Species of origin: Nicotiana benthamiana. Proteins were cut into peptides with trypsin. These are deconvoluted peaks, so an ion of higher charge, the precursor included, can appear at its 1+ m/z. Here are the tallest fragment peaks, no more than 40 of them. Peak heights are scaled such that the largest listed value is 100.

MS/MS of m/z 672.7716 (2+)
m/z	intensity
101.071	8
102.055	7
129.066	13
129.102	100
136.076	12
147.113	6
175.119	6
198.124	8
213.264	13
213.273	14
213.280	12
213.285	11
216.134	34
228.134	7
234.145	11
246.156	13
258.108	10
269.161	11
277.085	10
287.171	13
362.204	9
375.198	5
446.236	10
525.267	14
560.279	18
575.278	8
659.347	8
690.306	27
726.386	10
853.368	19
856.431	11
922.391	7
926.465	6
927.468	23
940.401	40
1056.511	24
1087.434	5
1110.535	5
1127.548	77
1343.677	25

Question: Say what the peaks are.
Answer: 175.119 [y1 +R] | 246.156 [y2 +A] | 375.198 [y3 +E] | 446.236 [y4 +A] | 575.278 [y5 +E] | 690.306 [y6 +D] | 853.368 [y7 +Y] | 940.401 [y8 +S] | 1087.434 [y9 +M(ox)] | 129.066 [b2 +GA] | 258.108 [b3 +E] | 922.391 [y8-H2O] | 101.071 [a2] | 102.055 [Imm-E] | 136.076 [Imm-Y]

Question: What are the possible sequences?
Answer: {"GAEM(ox)SYDEAEAR": "secure, 99%"}

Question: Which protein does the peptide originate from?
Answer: Coiled-coil domain-containing protein SCD2 isoform X1 (LOC107831161, A0AC58SPP6, Nicotiana tabacum), residues 236 to 247.

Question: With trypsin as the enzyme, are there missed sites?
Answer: Missed cleavages: none.

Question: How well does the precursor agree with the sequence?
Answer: Computed m/z 672.7723, giving -1.0 ppm error.